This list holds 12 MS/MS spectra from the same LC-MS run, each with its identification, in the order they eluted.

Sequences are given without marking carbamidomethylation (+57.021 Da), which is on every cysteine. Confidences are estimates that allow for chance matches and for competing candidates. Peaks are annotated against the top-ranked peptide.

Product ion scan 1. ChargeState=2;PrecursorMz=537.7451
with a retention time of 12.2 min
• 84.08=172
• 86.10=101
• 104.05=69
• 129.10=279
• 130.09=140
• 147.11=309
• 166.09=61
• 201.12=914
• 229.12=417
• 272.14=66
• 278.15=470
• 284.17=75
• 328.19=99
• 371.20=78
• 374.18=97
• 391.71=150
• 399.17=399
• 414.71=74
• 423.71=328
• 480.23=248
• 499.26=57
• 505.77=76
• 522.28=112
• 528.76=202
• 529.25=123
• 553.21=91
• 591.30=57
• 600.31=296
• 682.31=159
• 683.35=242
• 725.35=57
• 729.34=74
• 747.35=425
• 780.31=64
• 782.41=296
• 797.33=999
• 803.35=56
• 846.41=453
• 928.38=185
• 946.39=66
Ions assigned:
  147.11 y1 +K
  278.15 y2 +M
  553.21 y4 +CD
  803.35 y6 +HI
  480.23 y7^2+ +R
  272.14 b2 +DR
  522.28 b4 +HI
  682.31 b5 +C
  797.33 b6 +D
  399.17 b6^2+
  928.38 b7 +M
  129.10 y1-H2O
  130.09 y1-NH3
  780.31 b6-NH3
  84.08 imm. K-NH3
  86.10 imm. L/I
  104.05 imm. M
Rank 1: DRHICDMK
Estimated probability: 99%
Competing matches: n/a
Monoisotopic mass: 1073.4746 Da
Explained intensity: 45%
Order taken from the database: H3-I4

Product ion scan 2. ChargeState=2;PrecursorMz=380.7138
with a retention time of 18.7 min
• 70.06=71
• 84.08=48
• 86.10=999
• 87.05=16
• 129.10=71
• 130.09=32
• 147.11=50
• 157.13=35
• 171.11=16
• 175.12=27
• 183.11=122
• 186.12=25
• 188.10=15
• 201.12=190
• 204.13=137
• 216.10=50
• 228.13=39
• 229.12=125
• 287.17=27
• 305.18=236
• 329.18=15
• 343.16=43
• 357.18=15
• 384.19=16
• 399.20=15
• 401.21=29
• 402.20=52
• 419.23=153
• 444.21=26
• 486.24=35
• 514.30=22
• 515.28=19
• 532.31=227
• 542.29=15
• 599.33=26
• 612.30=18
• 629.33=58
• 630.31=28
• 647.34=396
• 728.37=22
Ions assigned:
  147.11 y1 +K
  204.13 y2 +G
  305.18 y3 +T
  419.23 y4 +N
  532.31 y5 +L
  647.34 y6 +D
  229.12 b2 +LD
  129.10 y1-H2O
  130.09 y1-NH3
  186.12 y2-H2O
  287.17 y3-H2O
  401.21 y4-H2O
  402.20 y4-NH3
  514.30 y5-H2O
  515.28 y5-NH3
  629.33 y6-H2O
  630.31 y6-NH3
  201.12 a2
  188.10 internal NT-CO
  216.10 internal NT
  228.13 internal LN
  329.18 internal LNT
  343.16 internal DLN
  444.21 internal DLNT
  84.08 imm. K-NH3
  86.10 imm. L/I
  87.05 imm. N
Rank 1: LDLNTGK
Estimated probability: 99%
Competing matches: n/a
Monoisotopic mass: 759.4127 Da
Explained intensity: 88%
Order taken from the database: none

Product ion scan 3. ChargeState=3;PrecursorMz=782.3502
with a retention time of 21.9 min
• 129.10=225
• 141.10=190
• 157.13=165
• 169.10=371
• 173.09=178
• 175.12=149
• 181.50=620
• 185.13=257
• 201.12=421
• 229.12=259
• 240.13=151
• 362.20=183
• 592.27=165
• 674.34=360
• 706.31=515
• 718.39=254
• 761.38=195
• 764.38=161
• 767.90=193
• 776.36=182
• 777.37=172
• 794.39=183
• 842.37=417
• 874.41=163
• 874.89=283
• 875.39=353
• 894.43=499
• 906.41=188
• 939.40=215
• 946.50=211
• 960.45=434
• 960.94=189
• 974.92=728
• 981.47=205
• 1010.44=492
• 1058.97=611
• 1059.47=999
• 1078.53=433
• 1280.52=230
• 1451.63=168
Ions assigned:
  362.20 y4
  674.34 y8
  761.38 y9 +S
  874.89 y17^2+
  939.40 y18^2+ +E
  974.92 y19^2+ +A
  1010.44 y20^2+ +A
  1058.97 y21^2+ +P
  706.31 y21^3+
  229.12 b2 +VE
  129.10 y1-H2O
  173.09 y4-NH3^2+
  201.12 a2
  141.10 internal PA-CO
  169.10 internal PA
  240.13 internal PAA
  875.39 y17^2+ 13C
  1059.47 y21^2+ 13C
Rank 1: VEPAAEEEEEREGESPASGGASK
Estimated probability: 90%
Competing matches: n/a
Monoisotopic mass: 2344.0303 Da
Explained intensity: 54%
Order taken from the database: V1-E2, E7-E14, P16-G19, G20-K23

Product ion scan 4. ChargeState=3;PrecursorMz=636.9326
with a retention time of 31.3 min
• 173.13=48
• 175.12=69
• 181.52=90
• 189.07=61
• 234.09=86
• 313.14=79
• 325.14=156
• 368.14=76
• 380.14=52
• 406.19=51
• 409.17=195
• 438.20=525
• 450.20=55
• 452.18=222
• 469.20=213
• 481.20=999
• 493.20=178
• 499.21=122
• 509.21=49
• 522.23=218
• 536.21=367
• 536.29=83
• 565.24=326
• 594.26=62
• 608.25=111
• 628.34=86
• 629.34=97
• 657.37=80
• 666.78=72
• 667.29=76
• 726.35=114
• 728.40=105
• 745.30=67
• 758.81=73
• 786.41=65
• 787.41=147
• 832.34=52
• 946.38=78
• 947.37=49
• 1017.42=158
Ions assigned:
  175.12 y1 +R
  406.19 y3 +AC
  608.25 y5 +SD
  745.30 y6 +H
  832.34 y7 +S
  946.38 y8 +N
  1017.42 y9 +A
  509.21 y9^2+
  666.78 y12^2+ +DSI
  234.09 a2
  667.29 y12^2+ 13C
Rank 1: CTDSIDSIANSHSDACR
Estimated probability: 90%
Competing matches: n/a
Monoisotopic mass: 1907.7738 Da
Explained intensity: 15%
Order taken from the database: C1-I5, D6-I8, S13-D14, A15-C16

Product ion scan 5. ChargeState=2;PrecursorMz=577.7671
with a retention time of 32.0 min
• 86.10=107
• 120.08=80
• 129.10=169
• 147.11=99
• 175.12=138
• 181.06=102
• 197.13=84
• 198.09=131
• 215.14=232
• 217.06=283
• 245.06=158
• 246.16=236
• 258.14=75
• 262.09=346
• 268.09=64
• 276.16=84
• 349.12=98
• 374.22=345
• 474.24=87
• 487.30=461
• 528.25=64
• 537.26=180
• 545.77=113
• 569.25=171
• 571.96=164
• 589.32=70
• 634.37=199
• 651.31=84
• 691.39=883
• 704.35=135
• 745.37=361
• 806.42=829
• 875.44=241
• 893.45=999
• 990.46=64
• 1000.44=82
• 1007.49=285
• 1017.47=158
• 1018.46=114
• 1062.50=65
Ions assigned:
  175.12 y1 +R
  246.16 y2 +A
  374.22 y3 +Q
  487.30 y4 +L
  634.37 y5 +F
  691.39 y6 +G
  806.42 y7 +D
  893.45 y8 +S
  1007.49 y9 +N
  262.09 b2 +M(ox)N
  349.12 b3 +S
  875.44 y8-H2O
  990.46 y9-NH3
  198.09 b2-CH4SO
  245.06 b2-NH3
  569.25 precursor-NH3^2+
  86.10 imm. L/I
  120.08 imm. F
Rank 1: M(ox)NSDGFLQAR
Estimated probability: 99%
Competing matches: n/a
Monoisotopic mass: 1153.5186 Da
Explained intensity: 67%
Order taken from the database: none

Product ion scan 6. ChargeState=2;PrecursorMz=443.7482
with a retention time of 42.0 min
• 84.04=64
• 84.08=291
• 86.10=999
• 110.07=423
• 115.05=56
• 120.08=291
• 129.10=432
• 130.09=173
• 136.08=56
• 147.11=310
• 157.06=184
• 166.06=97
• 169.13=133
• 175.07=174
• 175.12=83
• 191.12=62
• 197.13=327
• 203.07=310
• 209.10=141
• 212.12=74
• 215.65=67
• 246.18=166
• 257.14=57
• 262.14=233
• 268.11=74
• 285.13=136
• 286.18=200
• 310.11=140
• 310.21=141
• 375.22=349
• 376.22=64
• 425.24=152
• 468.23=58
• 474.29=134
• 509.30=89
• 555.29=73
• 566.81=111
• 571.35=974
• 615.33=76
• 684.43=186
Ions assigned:
  147.11 y1 +K
  262.14 y2 +D
  375.22 y3 +I
  474.29 y4 +V
  571.35 y5 +P
  286.18 y5^2+
  684.43 y6 +L
  203.07 b2 +SD
  129.10 y1-H2O
  130.09 y1-NH3
  175.07 a2
  169.13 internal PV-CO
  197.13 internal PV
  310.21 internal LPV
  425.24 internal DLPV
  84.08 imm. K-NH3
  86.10 imm. L/I
Rank 1: SDLPVIDK
Estimated probability: 99%
Competing matches: n/a
Monoisotopic mass: 885.4807 Da
Explained intensity: 68%
Order taken from the database: S1-D2

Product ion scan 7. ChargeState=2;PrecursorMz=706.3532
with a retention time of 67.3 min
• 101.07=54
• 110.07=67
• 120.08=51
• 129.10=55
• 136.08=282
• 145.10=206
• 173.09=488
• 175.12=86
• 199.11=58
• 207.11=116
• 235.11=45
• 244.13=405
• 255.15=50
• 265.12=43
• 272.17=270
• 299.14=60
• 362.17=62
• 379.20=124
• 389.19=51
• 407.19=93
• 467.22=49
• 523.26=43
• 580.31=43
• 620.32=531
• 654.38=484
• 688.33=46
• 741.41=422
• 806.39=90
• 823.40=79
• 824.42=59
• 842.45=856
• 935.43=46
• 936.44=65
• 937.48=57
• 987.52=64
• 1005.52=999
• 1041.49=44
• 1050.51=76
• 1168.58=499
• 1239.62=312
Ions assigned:
  175.12 y1 +R
  272.17 y2 +P
  654.38 y5 +PWV
  741.41 y6 +S
  842.45 y7 +T
  1005.52 y8 +Y
  1168.58 y9 +Y
  1239.62 y10 +A
  620.32 y10^2+
  173.09 b2 +TA
  244.13 b3 +A
  407.19 b4 +Y
  255.15 y2-NH3
  987.52 y8-H2O
  389.19 b4-H2O
  145.10 a2
  379.20 a4
  207.11 internal AY-CO
  235.11 internal AY
  265.12 internal YT
  136.08 imm. Y
Rank 1: TAAYYTSPWVPR
Estimated probability: 99%
Competing matches: n/a
Monoisotopic mass: 1410.6932 Da
Explained intensity: 85%
Order taken from the database: T1-A2, P8-V10

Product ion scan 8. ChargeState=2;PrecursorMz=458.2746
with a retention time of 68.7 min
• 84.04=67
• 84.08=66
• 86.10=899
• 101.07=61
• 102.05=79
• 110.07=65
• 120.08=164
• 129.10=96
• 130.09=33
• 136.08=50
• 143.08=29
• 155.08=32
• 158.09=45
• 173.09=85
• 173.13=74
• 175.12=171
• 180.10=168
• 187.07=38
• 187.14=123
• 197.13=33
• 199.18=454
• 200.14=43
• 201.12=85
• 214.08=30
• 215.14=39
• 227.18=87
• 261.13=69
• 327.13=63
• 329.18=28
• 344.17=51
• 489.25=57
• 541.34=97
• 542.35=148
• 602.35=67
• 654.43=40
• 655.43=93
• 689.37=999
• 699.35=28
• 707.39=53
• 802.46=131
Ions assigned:
  175.12 y1 +R
  489.25 y3 +QW
  602.35 y4 +L
  689.37 y5 +S
  802.46 y6 +I
  227.18 b2 +LI
  158.09 y1-NH3
  344.17 y2-NH3
  199.18 a2
  173.13 internal IS-CO
  201.12 internal IS
  329.18 internal SLQ
  84.04 imm. Q-NH3
  86.10 imm. L/I
  101.07 imm. Q
Rank 1: LISLQWR
Estimated probability: 99%
Competing matches: n/a
Monoisotopic mass: 914.5338 Da
Explained intensity: 65%
Order taken from the database: Q5-W6

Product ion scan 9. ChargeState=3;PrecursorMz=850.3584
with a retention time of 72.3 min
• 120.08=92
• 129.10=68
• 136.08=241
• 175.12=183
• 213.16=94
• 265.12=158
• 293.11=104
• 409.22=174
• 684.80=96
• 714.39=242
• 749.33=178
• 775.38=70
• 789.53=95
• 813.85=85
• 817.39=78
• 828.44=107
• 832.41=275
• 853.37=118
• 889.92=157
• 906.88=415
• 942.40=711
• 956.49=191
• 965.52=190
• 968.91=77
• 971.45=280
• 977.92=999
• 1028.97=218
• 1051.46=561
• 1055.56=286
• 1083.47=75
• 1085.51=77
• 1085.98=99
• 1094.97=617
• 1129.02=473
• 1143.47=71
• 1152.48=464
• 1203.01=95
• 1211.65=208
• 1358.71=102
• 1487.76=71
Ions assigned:
  175.12 y1 +R
  409.22 y3 +FS
  853.37 y7
  1083.47 y9 +TE
  684.80 y11^2+ +RE
  749.33 y12^2+ +E
  813.85 y13^2+ +E
  906.88 y15^2+ +DA
  942.40 y16^2+ +A
  977.92 y17^2+ +A
  1051.46 y18^2+ +F
  1094.97 y19^2+ +S
  1152.48 y20^2+ +D
  1203.01 y21^2+ +T
  968.91 y17-H2O^2+
  1143.47 y20-H2O^2+
  120.08 imm. F
Rank 1: GSTDSFAADAEERETEAEEDFSR
Estimated probability: 99%
Competing matches: n/a
Monoisotopic mass: 2548.0474 Da
Explained intensity: 56%
Order taken from the database: G1-S2, D9-A10, R13-E14, T15-E16, A17-D20, F21-S22

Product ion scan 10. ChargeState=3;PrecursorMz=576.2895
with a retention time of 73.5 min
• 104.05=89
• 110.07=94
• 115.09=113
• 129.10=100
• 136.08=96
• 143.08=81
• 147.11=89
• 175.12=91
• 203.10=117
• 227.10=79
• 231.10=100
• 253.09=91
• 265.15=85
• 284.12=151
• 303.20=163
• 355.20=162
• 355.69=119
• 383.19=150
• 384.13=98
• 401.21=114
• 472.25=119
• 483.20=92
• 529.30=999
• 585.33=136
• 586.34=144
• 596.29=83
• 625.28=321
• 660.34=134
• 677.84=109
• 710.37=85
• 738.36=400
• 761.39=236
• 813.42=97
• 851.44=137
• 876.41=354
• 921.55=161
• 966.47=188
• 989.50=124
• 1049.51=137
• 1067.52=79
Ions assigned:
  147.11 y1 +K
  303.20 y3 +GV
  529.30 y5 +PE
  265.15 y5^2+
  660.34 y6 +M
  761.39 y7 +T
  876.41 y8 +D
  989.50 y9 +L
  677.84 y12^2+ +HDI
  143.08 b2 +AA
  625.28 b6
  738.36 b7 +I
  851.44 b8 +L
  966.47 b9 +D
  1067.52 b10 +T
  129.10 y1-H2O
  1049.51 b10-H2O
  115.09 a2
  710.37 a7
  227.10 internal PE
  253.09 internal HD
  284.12 internal PEG
  383.19 internal PEGV
  384.13 internal MHD
  483.20 internal VMHD
  104.05 imm. M
  110.07 imm. H
Rank 1: AAVMHDILDTMPEGVK
Estimated probability: 99%
Competing matches: n/a
Monoisotopic mass: 1725.8430 Da
Explained intensity: 76%
Order taken from the database: V3-M4, H5-D6, P12-E13, G14-V15

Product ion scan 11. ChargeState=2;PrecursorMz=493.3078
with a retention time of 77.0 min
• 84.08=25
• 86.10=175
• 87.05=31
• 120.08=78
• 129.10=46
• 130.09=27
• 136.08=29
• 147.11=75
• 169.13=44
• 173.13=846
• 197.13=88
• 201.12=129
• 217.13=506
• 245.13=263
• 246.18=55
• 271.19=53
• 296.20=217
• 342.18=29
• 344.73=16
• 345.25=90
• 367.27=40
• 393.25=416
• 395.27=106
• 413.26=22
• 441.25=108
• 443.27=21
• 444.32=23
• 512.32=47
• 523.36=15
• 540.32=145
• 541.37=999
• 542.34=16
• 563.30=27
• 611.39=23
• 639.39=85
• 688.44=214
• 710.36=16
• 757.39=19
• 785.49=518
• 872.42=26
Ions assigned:
  147.11 y1 +K
  246.18 y2 +V
  345.25 y3 +V
  444.32 y4 +V
  541.37 y5 +P
  271.19 y5^2+
  688.44 y6 +F
  344.73 y6^2+
  785.49 y7 +P
  393.25 y7^2+
  201.12 b2 +SL
  129.10 y1-H2O
  130.09 y1-NH3
  173.13 a2
  169.13 internal PV-CO
  197.13 internal PV
  217.13 internal PF-CO
  245.13 internal PF
  296.20 internal PVV
  342.18 internal PFP
  395.27 internal PVVV
  441.25 internal PFPV
  443.27 internal FPVV
  540.32 internal PFPVV
  639.39 internal PFPVVV
  84.08 imm. K-NH3
  86.10 imm. L/I
  120.08 imm. F
Rank 1: SLPFPVVVK
Estimated probability: 99%
Competing matches: n/a
Monoisotopic mass: 984.6008 Da
Explained intensity: 95%
Order taken from the database: S1-L2

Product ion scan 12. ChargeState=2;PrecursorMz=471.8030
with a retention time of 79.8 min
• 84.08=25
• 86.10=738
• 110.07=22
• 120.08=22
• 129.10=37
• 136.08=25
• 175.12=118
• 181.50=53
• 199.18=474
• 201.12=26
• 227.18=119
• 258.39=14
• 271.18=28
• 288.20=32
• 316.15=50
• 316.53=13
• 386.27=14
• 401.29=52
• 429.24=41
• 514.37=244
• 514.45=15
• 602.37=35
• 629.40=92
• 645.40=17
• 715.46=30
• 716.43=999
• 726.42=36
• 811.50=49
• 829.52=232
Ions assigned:
  175.12 y1 +R
  288.20 y2 +I
  401.29 y3 +L
  514.37 y4 +L
  629.40 y5 +D
  716.43 y6 +S
  829.52 y7 +L
  227.18 b2 +LL
  429.24 b4 +SD
  271.18 y2-NH3
  811.50 y7-H2O
  199.18 a2
  201.12 internal LS
  316.15 internal LSD
  86.10 imm. L/I
Rank 1: LLSDLLIR
Estimated probability: 99%
Competing matches: n/a
Monoisotopic mass: 941.5910 Da
Explained intensity: 90%
Order taken from the database: none

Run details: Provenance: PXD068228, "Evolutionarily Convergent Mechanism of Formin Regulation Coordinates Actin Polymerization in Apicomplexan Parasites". Sample species: Toxoplasma gondii ME49. Sample details: strain: ME49; extract: in-gel tryptic digest. The protein sample was treated with trypsin for digestion. The spectra were recorded on Orbitrap Eclipse.